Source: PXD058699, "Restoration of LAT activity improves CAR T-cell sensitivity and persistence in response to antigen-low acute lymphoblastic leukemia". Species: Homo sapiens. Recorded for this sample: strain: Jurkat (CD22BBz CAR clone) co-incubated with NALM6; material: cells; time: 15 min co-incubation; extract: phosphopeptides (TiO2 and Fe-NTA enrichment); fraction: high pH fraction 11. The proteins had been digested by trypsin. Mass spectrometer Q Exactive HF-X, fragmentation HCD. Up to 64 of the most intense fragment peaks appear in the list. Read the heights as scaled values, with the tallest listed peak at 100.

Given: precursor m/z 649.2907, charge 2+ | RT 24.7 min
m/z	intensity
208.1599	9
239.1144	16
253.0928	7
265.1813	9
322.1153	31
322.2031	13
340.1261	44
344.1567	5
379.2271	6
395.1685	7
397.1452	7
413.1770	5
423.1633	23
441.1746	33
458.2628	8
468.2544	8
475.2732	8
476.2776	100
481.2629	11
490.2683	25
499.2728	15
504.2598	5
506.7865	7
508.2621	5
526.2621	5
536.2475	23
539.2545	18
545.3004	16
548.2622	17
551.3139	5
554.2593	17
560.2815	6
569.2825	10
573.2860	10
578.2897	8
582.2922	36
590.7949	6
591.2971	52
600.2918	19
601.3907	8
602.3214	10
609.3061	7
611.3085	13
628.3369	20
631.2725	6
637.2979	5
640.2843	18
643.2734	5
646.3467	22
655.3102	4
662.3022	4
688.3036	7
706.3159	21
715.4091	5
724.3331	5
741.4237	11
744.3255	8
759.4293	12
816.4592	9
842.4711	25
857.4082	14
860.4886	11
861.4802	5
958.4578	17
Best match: SDHTLTS[Phospho]PGGGGK[Label:2H(4)] (prob. 99%)
Precursor error: +1.5 ppm
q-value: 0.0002
Protein match: Nuclear receptor corepressor 2 (NCOR2, Q9Y618)
Position in protein: 2387-2399
Observed mass: 1296.567 Da
Marked peaks:
y2 208.1599
int. HT 239.1144
int. DH 253.0928
y3 265.1813
b3-H2O 322.1153
y4 322.2031
b3 340.1261
y5 379.2271
a4 413.1770
b4-H2O 423.1633
b4 441.1746
y6 476.2776
y11-H3PO4^2 499.2728
a5 526.2621
b5-H2O 536.2475
y11-H2O^2 539.2545
y7-H3PO4 545.3004
y11^2 548.2622
b5 554.2593
b6-H2O 637.2979
parent-H2O^2 640.2843
y7 643.2734
y8-H3PO4 646.3467
b6 655.3102
b7-H3PO4 724.3331
y8 744.3255
y9-H3PO4 759.4293
y9 857.4082
y10 958.4578